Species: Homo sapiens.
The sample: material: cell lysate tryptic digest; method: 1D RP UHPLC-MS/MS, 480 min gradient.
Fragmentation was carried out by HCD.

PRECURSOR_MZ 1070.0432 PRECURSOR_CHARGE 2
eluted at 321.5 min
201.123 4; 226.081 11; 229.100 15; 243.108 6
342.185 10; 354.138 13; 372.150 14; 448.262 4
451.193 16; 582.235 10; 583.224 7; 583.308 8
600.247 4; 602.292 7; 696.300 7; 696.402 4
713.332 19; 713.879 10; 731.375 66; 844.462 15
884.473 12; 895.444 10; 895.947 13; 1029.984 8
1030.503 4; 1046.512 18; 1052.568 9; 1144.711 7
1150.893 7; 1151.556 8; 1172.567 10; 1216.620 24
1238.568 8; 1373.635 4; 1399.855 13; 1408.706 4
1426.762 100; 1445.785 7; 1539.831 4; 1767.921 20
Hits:
1. ENQPMLPIGLSDIPGEAMVK | good, 90%
Modified residues: none | Formula: C93H155N23O30S2 | Explained intensity: 78% | Protein: Casein kinase II subunit beta (CSNK2B, P67870) | Location: 115-134 | Protein's organism: Homo sapiens | Precursor neutral mass: 2138.072 Da | Order not shown by the fragments: E1-Q3, P4-M5, P7-I8, G9-L10, S11-D12, P14-E16, A17-K20
Explained peaks:
- y4, 448.262
- y7, 731.375
- y8, 844.462
- y10, 1046.512
- y12, 1216.620
- y14, 1426.762
- y14++, 713.879
- y15, 1539.831
- y17, 1767.921
- y17++, 884.473
- b3, 372.150
- b5, 600.247
- b6, 713.332
- b13, 1408.706
- b2-H2O, 226.081
- b3-H2O, 354.138
- b4-H2O, 451.193
- b5-H2O, 582.235
- b5-NH3, 583.224
- b6-NH3, 696.300
- internal-LS, 201.123
- internal-PM, 229.100
- internal-NQ, 243.108
- internal-PML, 342.185
- internal-PIGLSD, 583.308